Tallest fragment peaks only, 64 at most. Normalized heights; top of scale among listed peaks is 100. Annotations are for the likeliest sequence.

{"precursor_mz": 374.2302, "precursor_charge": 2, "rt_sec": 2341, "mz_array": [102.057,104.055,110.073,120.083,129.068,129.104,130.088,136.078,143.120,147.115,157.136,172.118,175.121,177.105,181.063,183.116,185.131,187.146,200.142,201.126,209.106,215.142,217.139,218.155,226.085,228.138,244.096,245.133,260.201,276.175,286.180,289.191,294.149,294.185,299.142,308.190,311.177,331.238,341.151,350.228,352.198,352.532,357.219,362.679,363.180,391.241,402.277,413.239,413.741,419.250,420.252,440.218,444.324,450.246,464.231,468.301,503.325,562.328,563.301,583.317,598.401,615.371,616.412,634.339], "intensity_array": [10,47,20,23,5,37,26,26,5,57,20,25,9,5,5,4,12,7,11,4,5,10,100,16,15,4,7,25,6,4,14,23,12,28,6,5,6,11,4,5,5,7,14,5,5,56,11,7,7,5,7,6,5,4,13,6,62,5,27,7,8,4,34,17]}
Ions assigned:
147.115 → y1+
218.155 → y2+
289.191 → y3+
402.277 → y4+
503.325 → y5+
616.412 → y6+
245.133 → b2+
129.104 → y1-H2O+
130.088 → y1-NH3+
200.142 → y2-H2O+
201.126 → y2-NH3+
598.401 → y6-H2O+
217.139 → a2+
157.136 → int. LA-CO
185.131 → int. LA
187.146 → int. LT-CO
215.142 → int. LT
286.180 → int. TLA
357.219 → int. TLAA
104.055 → Imm-M
Plausible peptides:
* MLTLAAK | high, 99%
Modifications: none; Molecular formula: C33H62N8O9S; Theoretical neutral mass: 746.4360 Da; Intensity explained: 54%; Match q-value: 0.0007; Precursor neutral mass: 746.446 Da; Stretches of unproven order: none

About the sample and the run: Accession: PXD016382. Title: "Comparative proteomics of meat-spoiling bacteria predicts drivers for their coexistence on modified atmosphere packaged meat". Experimental condition: material: bacterial cells; medium: meat simulation medium; time: exponential growth phase. Proteins were subjected to digestion with trypsin. Spectra were recorded on Q Exactive HF-X using HCD fragmentation.